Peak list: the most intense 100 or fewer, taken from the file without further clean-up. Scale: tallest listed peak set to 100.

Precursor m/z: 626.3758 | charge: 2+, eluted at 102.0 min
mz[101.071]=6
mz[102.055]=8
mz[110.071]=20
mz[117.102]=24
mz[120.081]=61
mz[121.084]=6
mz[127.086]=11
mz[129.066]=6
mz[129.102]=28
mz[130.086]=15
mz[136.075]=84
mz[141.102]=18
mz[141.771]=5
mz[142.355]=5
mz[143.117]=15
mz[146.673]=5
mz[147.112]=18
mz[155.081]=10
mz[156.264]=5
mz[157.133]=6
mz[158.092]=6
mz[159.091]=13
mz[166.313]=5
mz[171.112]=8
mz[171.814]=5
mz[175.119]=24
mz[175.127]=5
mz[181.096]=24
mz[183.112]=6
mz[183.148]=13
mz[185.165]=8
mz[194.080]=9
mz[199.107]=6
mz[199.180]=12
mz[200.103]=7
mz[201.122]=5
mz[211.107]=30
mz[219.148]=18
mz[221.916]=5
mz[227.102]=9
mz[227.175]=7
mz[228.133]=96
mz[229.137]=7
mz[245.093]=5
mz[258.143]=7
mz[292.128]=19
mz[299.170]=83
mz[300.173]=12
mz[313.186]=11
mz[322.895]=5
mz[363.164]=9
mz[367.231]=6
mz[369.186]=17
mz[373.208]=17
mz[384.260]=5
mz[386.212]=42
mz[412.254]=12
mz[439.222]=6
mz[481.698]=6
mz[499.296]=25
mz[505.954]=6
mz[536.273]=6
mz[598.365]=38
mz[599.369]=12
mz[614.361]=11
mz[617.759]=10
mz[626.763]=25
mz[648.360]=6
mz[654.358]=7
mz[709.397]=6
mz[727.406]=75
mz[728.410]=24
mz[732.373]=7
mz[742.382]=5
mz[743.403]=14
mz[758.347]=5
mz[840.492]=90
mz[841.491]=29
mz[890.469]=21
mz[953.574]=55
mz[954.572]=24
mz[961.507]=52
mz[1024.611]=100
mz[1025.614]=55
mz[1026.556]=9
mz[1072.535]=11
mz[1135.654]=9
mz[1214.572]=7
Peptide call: VQALLEVLPNR
Probability: 0.99
PTMs: none
Calculated mass: 1250.7347 Da
Precursor error: +1.9 ppm
Share of listed intensity explained: 54%
Cleavages seen: 8 of 10
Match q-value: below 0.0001
Precursor neutral mass: 1250.737 Da
Marked peaks: 101.07 (Q immonium) | 102.06 (E immonium) | 158.09 (y1-NH3) | 175.12 (y1) | 199.18 (LL-CO internal) | 200.10 (QA internal) | 211.11 (b2-NH3) | 227.18 (LL internal) | 228.13 (b2) | 229.14 (b2 isotope) | 299.17 (b3) | 300.17 (b3 isotope) | 313.19 (QAL internal) | 369.19 (y3-NH3) | 384.26 (a4) | 386.21 (y3) | 412.25 (b4) | 499.30 (y4) | 598.37 (y5) | 599.37 (y5 isotope) | 709.40 (y6-H2O) | 727.41 (y6) | 728.41 (y6 isotope) | 840.49 (y7) | 841.49 (y7 isotope) | 953.57 (y8) | 954.57 (y8 isotope) | 1024.61 (y9) | 1025.61 (y9 isotope)

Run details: Percoll-gradient chloroplasts from rosette leaves; lysis with PreOmics iST buffer, S-trap trypsin digestion; nanoLC (EASY-nLC 1200, Aurora 25 cm C18, 160 min gradient) on Q Exactive HF, positive ESI, data-dependent top-12 MS/MS; label-free quantification. The sample: organism: Arabidopsis thaliana; strain: Col-0; material: purified chloroplasts from rosette leaves; time: about 9 weeks after sowing; medium: potting mix, short day (10 h light); extract: PreOmics iST lysis, S-trap tryptic digest. Proteins were cut into peptides with trypsin. MS instrument: Q Exactive HF | fragmentation: HCD.